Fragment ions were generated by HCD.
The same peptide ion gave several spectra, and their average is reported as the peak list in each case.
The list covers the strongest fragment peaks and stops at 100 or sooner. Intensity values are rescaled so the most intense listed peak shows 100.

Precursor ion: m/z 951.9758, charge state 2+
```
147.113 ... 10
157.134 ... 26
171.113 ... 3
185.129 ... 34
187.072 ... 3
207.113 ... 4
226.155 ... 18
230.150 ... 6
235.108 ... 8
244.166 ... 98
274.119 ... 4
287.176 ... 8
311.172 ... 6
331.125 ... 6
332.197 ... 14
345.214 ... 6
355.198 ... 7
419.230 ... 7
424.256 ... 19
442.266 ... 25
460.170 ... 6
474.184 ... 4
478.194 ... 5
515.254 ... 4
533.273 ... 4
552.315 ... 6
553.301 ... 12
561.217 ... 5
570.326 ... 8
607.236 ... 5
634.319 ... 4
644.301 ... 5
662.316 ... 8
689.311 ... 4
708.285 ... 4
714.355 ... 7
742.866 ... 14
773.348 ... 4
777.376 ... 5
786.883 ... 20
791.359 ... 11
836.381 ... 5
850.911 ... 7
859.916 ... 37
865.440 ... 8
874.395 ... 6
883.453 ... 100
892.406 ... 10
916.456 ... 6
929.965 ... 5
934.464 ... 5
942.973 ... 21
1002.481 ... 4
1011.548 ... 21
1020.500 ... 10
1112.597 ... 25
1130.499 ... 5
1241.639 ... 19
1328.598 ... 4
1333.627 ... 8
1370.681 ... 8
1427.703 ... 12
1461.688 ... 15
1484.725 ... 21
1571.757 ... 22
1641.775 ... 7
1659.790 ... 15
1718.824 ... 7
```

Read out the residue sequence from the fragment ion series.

From precursor m/z 951.9758 and charge 2+, the neutral mass comes to 1901.937 Da.

For the y series, read from the C-terminus and start from water plus a proton (19.018):
y1 147.113: +128.095 = K
y2 244.166: +97.053 = P
y3 345.214: +101.048 = T
y4 442.266: +97.052 = P
y5 570.326: +128.060 = Q
y? 883.453: +313.127 = a stretch of undetermined residues
y? 1011.548: +128.095 = K
y? 1112.597: +101.049 = T
y? 1241.639: +129.042 = E
y? 1370.681: +129.042 = E
y? 1427.703: +57.022 = G
y? 1484.725: +57.022 = G
y? 1571.757: +87.032 = S
y? 1718.824: +147.067 = F
Last y ion to whole peptide (MH+): 184.12 = a gap, perhaps A + L/I

Take a proton (1.007) as the start and read the b series from the N-terminus:
b2 185.129: +184.122 = a gap, perhaps A + L/I
b3 332.197: +147.068 = F
b4 419.230: +87.033 = S
b? 533.273: +114.043 = tentatively N, or G + G
b? 662.316: +129.043 = E
b? 791.359: +129.043 = E
b? 892.406: +101.047 = T
b? 1020.500: +128.094 = K
b? 1333.627: +313.127 = a stretch of undetermined residues
b? 1461.688: +128.061 = Q
b? 1659.790: +198.102 = a gap, perhaps P + T
What is left from the last b ion to MH+ less water: 225.14 = a gap, perhaps K + P

That gives [gap 184.122]FSGGEETK[gap 313.127]QPTPK; these steps do not settle the rest.

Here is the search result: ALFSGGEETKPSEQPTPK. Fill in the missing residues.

AL weighs 184.121, for the gap of 184.122.
PSE weighs 313.127, for the gap of 313.127.
Total: 1901.937 Da calculated, 1901.937 Da from the precursor.

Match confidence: confident
Fragment annotation:
147.113  y1
157.134  a2
185.129  b2
187.072  internal-GE
207.113  internal-FS-CO
226.155  y2-H2O
230.150  internal-TK
235.108  internal-FS
244.166  y2
331.125  internal-SGGE
332.197  b3
345.214  y3
419.230  b4
424.256  y4-H2O
442.266  y4
533.273  b6
552.315  y5-H2O
553.301  y5-NH3
570.326  y5
634.319  a7
644.301  b7-H2O
662.316  b7
714.355  y13 2+
742.866  y14 2+
773.348  b8-H2O
777.376  y15-H2O 2+
791.359  b8
850.911  y16-H2O 2+
859.916  y16 2+
865.440  y8-H2O
874.395  b9-H2O
883.453  y8
892.406  b9
916.456  y17 2+
942.973  p-H2O 2+
1002.481  b10-H2O
1011.548  y9
1020.500  b10
1112.597  y10
1241.639  y11
1333.627  b13
1370.681  y12
1427.703  y13
1461.688  b14
1484.725  y14
1571.757  y15
1641.775  b16-H2O
1659.790  b16
1718.824  y16